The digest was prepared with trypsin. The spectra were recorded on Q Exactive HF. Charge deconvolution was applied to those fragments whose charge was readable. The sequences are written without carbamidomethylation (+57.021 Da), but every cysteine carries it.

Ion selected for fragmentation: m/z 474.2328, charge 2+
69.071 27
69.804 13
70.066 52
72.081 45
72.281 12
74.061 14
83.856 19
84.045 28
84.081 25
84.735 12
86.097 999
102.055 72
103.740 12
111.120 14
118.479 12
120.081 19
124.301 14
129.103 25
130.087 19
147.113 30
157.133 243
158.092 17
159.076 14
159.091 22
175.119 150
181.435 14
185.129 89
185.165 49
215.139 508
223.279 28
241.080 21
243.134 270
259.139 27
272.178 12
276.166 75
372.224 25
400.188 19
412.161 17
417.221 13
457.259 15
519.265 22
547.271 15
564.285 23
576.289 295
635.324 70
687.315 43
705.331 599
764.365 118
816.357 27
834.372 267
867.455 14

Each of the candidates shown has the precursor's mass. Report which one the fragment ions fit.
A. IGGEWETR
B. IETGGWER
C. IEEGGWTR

Answer: C, IEEGGWTR. Matched ions (b and y): 3 for A, 5 for B and 7 for C.

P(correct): 99%
Assigned peaks:
74.061	imm(T)
84.045	imm(E-H2O)
86.097	imm(L/I)
102.055	imm(E)
158.092	y1-NH3+
159.091	imm(W)
175.119	y1+
215.139	a2+
243.134	b2+
259.139	y2-NH3+
276.166	y2+
519.265	y4+
576.289	y5+
687.315	y6-H2O+
705.331	y6+
816.357	y7-H2O+
834.372	y7+